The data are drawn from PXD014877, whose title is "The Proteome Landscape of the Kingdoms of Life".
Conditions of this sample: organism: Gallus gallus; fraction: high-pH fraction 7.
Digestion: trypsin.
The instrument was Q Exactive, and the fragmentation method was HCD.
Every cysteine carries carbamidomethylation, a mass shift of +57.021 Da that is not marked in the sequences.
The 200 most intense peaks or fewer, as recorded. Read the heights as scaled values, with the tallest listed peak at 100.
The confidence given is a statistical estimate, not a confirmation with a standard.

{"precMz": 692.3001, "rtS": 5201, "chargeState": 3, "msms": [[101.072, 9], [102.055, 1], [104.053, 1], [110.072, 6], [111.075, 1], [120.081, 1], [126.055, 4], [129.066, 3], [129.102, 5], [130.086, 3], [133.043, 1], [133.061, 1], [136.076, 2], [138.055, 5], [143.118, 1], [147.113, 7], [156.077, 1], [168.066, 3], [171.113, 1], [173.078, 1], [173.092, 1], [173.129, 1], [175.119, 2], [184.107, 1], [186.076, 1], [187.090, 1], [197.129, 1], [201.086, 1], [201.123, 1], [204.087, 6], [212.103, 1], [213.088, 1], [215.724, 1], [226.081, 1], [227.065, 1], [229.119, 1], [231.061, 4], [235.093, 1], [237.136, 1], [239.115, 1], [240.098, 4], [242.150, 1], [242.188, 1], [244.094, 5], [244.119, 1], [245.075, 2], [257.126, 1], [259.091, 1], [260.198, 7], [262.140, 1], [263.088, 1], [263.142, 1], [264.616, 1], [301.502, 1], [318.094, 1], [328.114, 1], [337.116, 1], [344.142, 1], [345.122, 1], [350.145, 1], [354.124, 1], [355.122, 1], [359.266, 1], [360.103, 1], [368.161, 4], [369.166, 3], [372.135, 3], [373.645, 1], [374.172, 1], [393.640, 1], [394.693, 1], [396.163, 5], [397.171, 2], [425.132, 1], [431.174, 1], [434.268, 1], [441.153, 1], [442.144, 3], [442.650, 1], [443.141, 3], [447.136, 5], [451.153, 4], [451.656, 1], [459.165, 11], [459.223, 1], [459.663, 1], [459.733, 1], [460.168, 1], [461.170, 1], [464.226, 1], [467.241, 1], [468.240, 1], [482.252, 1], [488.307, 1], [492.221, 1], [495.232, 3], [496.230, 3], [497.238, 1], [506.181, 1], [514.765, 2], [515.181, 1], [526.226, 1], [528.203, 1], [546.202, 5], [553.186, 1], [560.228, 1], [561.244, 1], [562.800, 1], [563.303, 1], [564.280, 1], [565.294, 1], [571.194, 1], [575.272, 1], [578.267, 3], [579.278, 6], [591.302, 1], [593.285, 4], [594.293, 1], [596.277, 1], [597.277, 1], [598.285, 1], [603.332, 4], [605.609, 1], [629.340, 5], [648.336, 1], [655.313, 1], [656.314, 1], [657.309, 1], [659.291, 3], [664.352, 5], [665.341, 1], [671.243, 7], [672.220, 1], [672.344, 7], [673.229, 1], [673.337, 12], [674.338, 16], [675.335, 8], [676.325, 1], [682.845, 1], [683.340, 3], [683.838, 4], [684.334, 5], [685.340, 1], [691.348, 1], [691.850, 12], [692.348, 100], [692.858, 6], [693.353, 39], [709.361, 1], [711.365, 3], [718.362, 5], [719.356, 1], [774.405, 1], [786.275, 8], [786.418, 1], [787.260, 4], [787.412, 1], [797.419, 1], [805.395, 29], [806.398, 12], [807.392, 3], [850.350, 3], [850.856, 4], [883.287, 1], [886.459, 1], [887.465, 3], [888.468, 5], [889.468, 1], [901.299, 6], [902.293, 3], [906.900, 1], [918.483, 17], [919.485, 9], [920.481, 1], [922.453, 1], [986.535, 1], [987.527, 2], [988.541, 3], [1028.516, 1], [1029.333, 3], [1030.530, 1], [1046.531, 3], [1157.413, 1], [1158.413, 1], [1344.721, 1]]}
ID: NPCSPDDDQQLSDDEVLK 99%
Formula: C83H131N23O37S
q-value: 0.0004
Protein: Zinc finger CCCH-type containing 18 (ZC3H18, A0A8V0XY26)
Measured neutral mass: 2073.878 Da
Residues the ladder does not order: N1-P2, P5-D6
Marked peaks:
- 101.072: Q immonium
- 102.055: E immonium
- 129.102: y1-H2O
- 130.086: y1-NH3
- 133.043: C(cam) immonium
- 147.113: y1
- 184.107: a2
- 212.103: b2
- 242.188: y2-H2O
- 260.198: y2
- 318.094: int. SDD
- 328.114: int. PDD
- 344.142: a3
- 345.122: int. PCS
- 354.124: b3-H2O
- 359.266: y3
- 360.103: int. DDE
- 372.135: b3
- 394.693: y7-NH3^2+
- 431.174: a4
- 441.153: b4-H2O
- 442.144: b4-NH3
- 443.141: int. PDDD
- 447.136: int. SDDE
- 459.165: b4
- 488.307: y4
- 514.765: y9-H2O^2+
- 603.332: y5
- 671.243: b6
- 718.362: y6
- 786.275: b7
- 805.395: y7
- 806.398: y7 M+1
- 883.287: b8-H2O
- 901.299: b8
- 918.483: y8
- 919.485: y8 M+1
- 920.481: y8 M+2
- 1028.516: y9-H2O
- 1046.531: y9
- 1157.413: b10
- 1158.413: b10 M+1